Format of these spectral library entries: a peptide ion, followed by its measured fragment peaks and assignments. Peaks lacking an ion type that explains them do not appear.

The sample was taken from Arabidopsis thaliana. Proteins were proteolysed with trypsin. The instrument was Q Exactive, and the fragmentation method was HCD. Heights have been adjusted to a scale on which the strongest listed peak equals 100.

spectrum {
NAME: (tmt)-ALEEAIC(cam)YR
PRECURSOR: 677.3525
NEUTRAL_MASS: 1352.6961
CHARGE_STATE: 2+
112.086/7.5 [imm. R-NH3]
133.042/10.4 [imm. C(cam)]
136.075/22.2 [imm. Y]
158.091/9.0 [y(1)-NH3]
175.118/36.4 [y(1)]
230.169/100.0 [intact tag]
273.209/12.8 [a(1)]
301.204/14.3 [b(1)]
321.153/5.2 [y(2)-NH3]
338.180/5.6 [y(2)]
414.288/8.1 [b(2)]
543.329/13.2 [b(3)]
672.365/13.6 [b(4)]
743.402/11.3 [b(5)]
856.491/7.1 [b(6)]
}
Chance of being right: 99%

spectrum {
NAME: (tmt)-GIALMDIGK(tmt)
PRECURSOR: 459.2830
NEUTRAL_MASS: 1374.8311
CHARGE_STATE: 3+
230.169/41.6 [intact tag]
247.074/8.4 [int MD]
287.190/6.3 [b(1)]
372.279/9.2 [a(2)]
376.274/67.8 [y(1)]
400.275/21.4 [b(2)]
433.297/100.0 [y(2)]
443.318/8.8 [a(3)]
471.310/65.7 [b(3)]
545.332/12.0 [y(8)++]
546.381/16.1 [y(3)]
556.400/13.1 [a(4)]
557.410/4.1 [a(4) 13C]
584.394/52.4 [b(4)]
643.403/4.8 [y(4)-H2O]
661.405/19.0 [y(4)]
715.434/7.0 [b(5)]
830.457/39.4 [b(6)]
}
Chance of being right: 99%

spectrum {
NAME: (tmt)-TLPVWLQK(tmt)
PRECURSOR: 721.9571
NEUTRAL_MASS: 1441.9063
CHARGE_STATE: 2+
159.091/8.8 [imm. W]
169.132/8.7 [int PV-CO]
197.128/9.5 [int PV]
211.143/4.6 [int LP]
230.169/100.0 [intact tag]
303.221/17.6 [a(1)]
331.216/72.6 [b(1)]
376.274/41.2 [y(1)]
383.206/11.1 [int PVW]
416.306/22.7 [a(2)]
426.291/8.0 [b(2)-H2O]
444.299/59.3 [b(2)]
487.305/4.7 [y(2)-NH3]
496.292/5.9 [int LPVW]
504.332/29.7 [y(2)]
541.353/5.9 [b(3)]
612.431/7.7 [a(4)]
617.417/30.6 [y(3)]
640.421/22.0 [b(4)]
712.951/3.4 [parent-H2O++]
713.447/7.9 [parent-NH3++]
798.506/7.6 [a(5)]
803.495/32.5 [y(4)]
826.498/14.2 [b(5)]
902.569/6.9 [y(5)]
939.586/8.8 [b(6)]
999.614/65.3 [y(6)]
1067.636/5.1 [b(7)]
1112.689/10.2 [y(7)]
}
Chance of being right: 99%

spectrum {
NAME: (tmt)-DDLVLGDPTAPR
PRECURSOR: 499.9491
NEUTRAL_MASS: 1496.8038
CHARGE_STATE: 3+
143.120/5.7 [int LG-CO]
158.095/7.2 [y(1)-NH3]
171.116/15.9 [int LG]
175.122/26.9 [y(1)]
181.099/11.1 [int PT-H2O]
199.110/8.0 [int PT]
230.174/30.2 [intact tag]
255.148/27.9 [y(2)-NH3]
271.163/18.2 [y(5)++]
272.176/10.9 [y(2)]
343.212/13.8 [y(3)]
345.203/8.3 [b(1)]
444.263/29.2 [y(4)]
460.231/95.8 [b(2)]
523.309/15.5 [y(5)-H2O]
541.317/89.2 [y(5)]
545.324/6.4 [a(3)]
573.316/100.0 [b(3)]
644.395/23.2 [a(4)]
672.387/66.0 [b(4)]
713.368/9.2 [y(7)]
}
Chance of being right: 99%